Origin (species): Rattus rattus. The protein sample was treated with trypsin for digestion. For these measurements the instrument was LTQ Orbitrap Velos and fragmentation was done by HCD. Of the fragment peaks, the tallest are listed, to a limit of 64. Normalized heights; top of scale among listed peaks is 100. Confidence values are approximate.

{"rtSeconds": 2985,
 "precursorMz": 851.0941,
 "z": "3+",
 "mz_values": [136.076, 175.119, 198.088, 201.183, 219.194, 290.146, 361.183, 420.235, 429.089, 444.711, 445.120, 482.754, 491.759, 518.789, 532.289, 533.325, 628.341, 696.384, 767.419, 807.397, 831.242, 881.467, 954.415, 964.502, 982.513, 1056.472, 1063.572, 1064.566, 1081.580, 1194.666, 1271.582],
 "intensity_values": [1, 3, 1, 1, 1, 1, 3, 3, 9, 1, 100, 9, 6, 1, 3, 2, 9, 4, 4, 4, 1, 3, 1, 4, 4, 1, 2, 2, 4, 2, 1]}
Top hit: (itraq8)-DLYANTVLSGGTTM(ox)YP(ox)GIADR
Conf.: uncertain
Measured neutral mass: 2550.260 Da
Peak assignments: y1 = 175.12, y2 = 290.15, y3 = 361.18, y7 = 807.40, b1 = 420.24, b2 = 533.33, b3 = 696.38, b4 = 767.42, b5 = 881.47, b6 = 982.51, b7 = 1081.58, b8 = 1194.67, b6-H2O = 964.50, b7-H2O = 1063.57, b7-NH3 = 1064.57, imm(Y) = 136.08